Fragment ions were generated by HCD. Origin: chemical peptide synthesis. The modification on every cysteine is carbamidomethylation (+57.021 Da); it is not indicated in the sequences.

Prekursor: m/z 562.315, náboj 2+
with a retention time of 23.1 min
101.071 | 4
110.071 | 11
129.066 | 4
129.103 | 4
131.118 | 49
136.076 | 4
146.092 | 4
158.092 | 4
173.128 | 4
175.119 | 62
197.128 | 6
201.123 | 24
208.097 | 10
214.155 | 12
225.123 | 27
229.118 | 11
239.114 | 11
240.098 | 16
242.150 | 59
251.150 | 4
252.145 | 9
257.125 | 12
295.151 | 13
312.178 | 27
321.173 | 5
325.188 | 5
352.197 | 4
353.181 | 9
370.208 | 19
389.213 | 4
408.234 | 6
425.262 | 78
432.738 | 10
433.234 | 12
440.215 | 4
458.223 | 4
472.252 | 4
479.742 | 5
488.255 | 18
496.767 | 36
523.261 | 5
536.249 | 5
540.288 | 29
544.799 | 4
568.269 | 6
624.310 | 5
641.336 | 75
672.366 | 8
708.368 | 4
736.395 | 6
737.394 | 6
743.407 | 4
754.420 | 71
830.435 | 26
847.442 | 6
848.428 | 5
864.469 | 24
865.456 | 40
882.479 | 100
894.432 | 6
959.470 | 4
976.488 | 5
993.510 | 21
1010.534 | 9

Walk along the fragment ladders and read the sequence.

The precursor appears at m/z 562.315 with charge 2+; its neutral mass is 1122.615 Da.

Reading from the C-terminal end, the y series starts at water plus a proton (19.018):
y1 175.119: +156.101 = R
y2 312.178: +137.059 = H
y3 425.262: +113.084 = L/I
y4 540.288: +115.026 = D
y5 641.336: +101.048 = T
y6 754.420: +113.084 = L/I
y7 882.479: +128.059 = Q
y8 1010.534: +128.055 = Q
MH+ - last y ion: 113.09 = L/I

b series, N-terminal residue first, counted from a proton (1.007):
b2 242.150: +241.143 = a gap consistent with L/I + Q
b3 370.208: +128.058 = Q

With a calculated mass of 1122.615 Da, IQQLTDIHR is the matched peptide. The steps do not tell L from I, so the letters chosen there are not shown by the ladders.

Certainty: firm
Identified fragments: {"101.071": "imm Q", "110.071": "imm H", "158.092": "y1-NH3", "175.119": "y1", "201.123": "int DI-CO", "214.155": "a2", "225.123": "b2-NH3", "229.118": "int DI", "242.150": "b2", "251.150": "int IH", "257.125": "int QQ", "295.151": "y2-NH3", "312.178": "y2", "321.173": "y5 2+", "352.197": "b3-H2O", "353.181": "b3-NH3", "370.208": "b3", "408.234": "y3-NH3", "425.262": "y3", "432.738": "y7-H2O 2+", "433.234": "y7-NH3 2+", "458.223": "int QLTD", "496.767": "y8-H2O 2+", "523.261": "y4-NH3", "540.288": "y4", "624.310": "y5-NH3", "641.336": "y5", "737.394": "y6-NH3", "754.420": "y6", "864.469": "y7-H2O", "865.456": "y7-NH3", "882.479": "y7", "993.510": "y8-NH3", "1010.534": "y8"}